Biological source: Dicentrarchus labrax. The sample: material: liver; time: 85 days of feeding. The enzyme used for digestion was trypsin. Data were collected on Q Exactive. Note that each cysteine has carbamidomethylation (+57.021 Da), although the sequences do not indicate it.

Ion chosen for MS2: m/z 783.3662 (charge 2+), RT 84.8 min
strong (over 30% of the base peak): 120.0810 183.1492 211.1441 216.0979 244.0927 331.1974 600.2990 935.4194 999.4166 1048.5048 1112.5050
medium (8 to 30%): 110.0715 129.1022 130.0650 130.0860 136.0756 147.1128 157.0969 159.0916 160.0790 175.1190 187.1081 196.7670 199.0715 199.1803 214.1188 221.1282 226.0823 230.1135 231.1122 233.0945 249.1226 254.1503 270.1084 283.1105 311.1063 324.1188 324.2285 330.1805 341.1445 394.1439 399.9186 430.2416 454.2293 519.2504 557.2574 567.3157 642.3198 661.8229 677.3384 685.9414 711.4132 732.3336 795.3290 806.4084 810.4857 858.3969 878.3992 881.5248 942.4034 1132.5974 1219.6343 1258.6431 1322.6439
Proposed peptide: NEPILGFM(+15.99)EGSAER
Confidence in the match: 99%
Modified residues: oxidation on M8
Elemental formula: C66H104N18O24S
Calculated mass: 1564.7192 Da
Mass error: -0.8 ppm
Intensity explained: 41%
Cleavages seen: 8 of 13
Order taken from the database: N1-E2, M8-E9, G10-E13
Peak annotations:
120.0810 imm F
935.4194 y9-CH4SO
1112.5050 y10
999.4166 y9
216.0979 a2
244.0927 b2
1048.5048 y10-CH4SO
341.1445 b3
175.1190 y1
454.2293 b4
324.2285 int. PIL
1322.6439 y12
942.4034 y8
1258.6431 y12-CH4SO
661.8229 y12++
795.3290 y7
226.0823 b2-H2O
519.2504 y5
324.1188 b3-NH3
567.3157 b5
878.3992 y8-CH4SO